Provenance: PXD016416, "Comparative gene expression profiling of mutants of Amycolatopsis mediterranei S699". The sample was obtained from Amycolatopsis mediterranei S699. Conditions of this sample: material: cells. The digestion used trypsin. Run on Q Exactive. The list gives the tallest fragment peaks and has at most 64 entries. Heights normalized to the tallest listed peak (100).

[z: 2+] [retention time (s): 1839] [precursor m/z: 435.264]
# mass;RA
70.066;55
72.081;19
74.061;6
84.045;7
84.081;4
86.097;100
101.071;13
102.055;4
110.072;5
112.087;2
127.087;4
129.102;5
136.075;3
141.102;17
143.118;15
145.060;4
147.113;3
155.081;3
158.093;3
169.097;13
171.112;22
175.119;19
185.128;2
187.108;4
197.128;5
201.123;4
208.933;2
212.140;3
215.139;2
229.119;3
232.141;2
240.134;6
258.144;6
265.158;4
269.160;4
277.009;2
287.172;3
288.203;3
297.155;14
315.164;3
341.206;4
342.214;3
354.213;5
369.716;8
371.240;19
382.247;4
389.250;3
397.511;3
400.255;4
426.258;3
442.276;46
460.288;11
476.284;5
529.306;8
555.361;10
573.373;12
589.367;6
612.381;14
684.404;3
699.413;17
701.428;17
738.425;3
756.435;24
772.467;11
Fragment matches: 175.12: y1 +R, 371.24: y3 +PV, 442.28: y4 +A, 555.36: y5 +I, 612.38: y6 +G, 699.41: y7 +S, 756.44: y8 +G, 171.11: b2 +LG, 258.14: b3 +S, 315.16: b4 +G, 158.09: y1-17, 354.21: y3-17, 341.21: y7-18^2, 738.43: y8-18, 369.72: y8-18^2, 240.13: b3-18, 297.16: b4-18, 143.12: a2, 287.17: a4, 426.26: parent-18^2, 141.10: int AP-28, 145.06: int GS, 169.10: int AP, 185.13: int IA, 197.13: int PV, 70.07: imm(P), 72.08: imm(V), 86.10: imm(L/I), 112.09: imm(R-17)
Match: LGSGIAPVR
Probability: 99%
PTMs: none
Calculated mass: 868.5131 Da
Bond coverage: 7 of 8
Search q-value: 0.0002
Species: Amycolatopsis mediterranei
Precursor neutral mass: 868.513 Da
Order not shown by the fragments: P7-V8